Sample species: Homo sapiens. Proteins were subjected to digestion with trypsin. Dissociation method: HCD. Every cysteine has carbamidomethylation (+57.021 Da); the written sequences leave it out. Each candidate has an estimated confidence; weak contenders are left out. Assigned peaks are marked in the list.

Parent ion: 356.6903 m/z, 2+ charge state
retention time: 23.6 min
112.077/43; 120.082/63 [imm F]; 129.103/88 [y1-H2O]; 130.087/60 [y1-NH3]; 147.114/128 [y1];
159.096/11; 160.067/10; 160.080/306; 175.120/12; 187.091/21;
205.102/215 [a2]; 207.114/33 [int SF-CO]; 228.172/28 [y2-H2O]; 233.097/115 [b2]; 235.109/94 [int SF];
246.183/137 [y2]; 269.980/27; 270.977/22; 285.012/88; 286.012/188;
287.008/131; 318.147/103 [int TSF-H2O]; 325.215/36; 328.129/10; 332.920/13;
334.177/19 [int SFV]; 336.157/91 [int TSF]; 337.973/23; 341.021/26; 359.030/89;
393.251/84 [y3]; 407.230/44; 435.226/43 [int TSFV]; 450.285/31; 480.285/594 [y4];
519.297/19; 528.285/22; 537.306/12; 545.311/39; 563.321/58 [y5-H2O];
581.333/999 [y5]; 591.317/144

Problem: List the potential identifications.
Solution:
1) MTSFVK	very strong

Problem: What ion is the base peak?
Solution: The peak at m/z 581.333 comes from y5, that is, the last 5 residues (TSFVK), charge 1+.